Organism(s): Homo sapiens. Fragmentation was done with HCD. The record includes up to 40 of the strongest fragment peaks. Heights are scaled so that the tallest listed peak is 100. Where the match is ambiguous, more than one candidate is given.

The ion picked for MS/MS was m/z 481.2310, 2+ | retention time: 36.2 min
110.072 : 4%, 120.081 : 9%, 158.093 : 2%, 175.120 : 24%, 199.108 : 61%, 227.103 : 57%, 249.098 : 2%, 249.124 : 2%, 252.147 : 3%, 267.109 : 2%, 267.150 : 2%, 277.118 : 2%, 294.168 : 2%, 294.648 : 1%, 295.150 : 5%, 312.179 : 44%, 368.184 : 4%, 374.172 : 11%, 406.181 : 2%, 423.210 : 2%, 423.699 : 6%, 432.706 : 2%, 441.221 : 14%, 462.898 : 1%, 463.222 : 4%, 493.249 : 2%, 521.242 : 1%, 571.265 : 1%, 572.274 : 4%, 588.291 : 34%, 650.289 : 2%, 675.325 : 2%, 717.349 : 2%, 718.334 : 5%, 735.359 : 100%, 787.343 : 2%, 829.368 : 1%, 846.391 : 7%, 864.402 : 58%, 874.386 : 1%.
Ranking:
- PEFFEHR: 99%
Formula: C45H60N12O12 | Precursor mass error: +2.2 ppm | Intensity explained: 95% | Protein match: Bifunctional 3'-phosphoadenosine 5'-phosphosulfate synthase 1 (PAPSS1, O43252) | Observed mass: 960.447 Da
Fragment matches: {"immonium H": 110.07, "immonium F": 120.08, "y1-NH3": 158.09, "y1": 175.12, "a2": 199.11, "b2": 227.10, "internal EH-H2O": 249.10, "internal EF-CO": 249.12, "internal EH": 267.11, "internal EF": 277.12, "y2-H2O": 294.17, "y4++": 294.65, "y2-NH3": 295.15, "y2": 312.18, "y5++": 368.18, "b3": 374.17, "y3-H2O": 423.21, "y6-H2O++": 423.70, "y6++": 432.71, "y3": 441.22, "a4": 493.25, "b4": 521.24, "y4-NH3": 571.27, "y4": 588.29, "b5": 650.29, "y5-H2O": 717.35, "y5-NH3": 718.33, "y5": 735.36, "b6": 787.34, "y6-H2O": 846.39, "y6": 864.40}